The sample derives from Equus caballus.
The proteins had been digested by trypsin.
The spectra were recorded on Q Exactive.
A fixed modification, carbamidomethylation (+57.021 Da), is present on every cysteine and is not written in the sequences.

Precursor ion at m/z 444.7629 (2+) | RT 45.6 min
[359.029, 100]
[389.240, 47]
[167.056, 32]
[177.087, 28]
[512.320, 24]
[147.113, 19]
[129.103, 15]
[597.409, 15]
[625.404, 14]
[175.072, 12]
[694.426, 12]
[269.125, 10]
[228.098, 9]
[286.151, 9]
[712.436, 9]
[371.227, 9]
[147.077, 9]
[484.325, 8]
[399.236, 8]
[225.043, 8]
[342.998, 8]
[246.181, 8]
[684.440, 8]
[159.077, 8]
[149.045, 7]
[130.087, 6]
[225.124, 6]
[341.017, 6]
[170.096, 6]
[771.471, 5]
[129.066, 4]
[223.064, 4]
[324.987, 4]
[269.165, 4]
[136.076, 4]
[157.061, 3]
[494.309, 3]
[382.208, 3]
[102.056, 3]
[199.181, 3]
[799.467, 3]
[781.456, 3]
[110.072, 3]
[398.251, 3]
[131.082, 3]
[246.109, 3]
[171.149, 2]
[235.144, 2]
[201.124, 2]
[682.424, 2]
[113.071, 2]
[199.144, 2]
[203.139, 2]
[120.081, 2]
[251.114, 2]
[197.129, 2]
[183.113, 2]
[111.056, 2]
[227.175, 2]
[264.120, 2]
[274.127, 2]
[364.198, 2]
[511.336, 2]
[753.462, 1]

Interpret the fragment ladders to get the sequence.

The precursor at m/z 444.7629 with charge 2+ has a neutral mass of 887.511 Da.

b series, N-terminal residue first, counted from a proton (1.007):
b2 286.151: +285.144 = perhaps E + R, or V + W (order unknown)
b3 399.236: +113.085 = L/I
b4 512.320: +113.084 = L/I
b5 625.404: +113.084 = L/I
b6 712.436: +87.032 = S
b7 799.467: +87.031 = S
Last b ion to MH+ minus water: 71.04 = A

What the steps support is {285.144}LLLSSA; they leave the rest open. L stands for leucine or isoleucine, which have the same mass.

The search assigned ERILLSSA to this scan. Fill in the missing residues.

The gap of 285.144 is ER, calculated 285.144.
Peptide mass: 887.508 Da (calculated).

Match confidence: 0.99
Peaks accounted for: y2 177.087, b4 512.320, a5 597.409, b5 625.404, b6-H2O 694.426, b2-NH3 269.125, b2 286.151, b6 712.436, a4 484.325, b3 399.236, a6 684.440, y2-H2O 159.077, a7 771.471, b4-H2O 494.309, b3-NH3 382.208, a1 102.056, b7 799.467, b7-H2O 781.456, y3-H2O 246.109, y3 264.120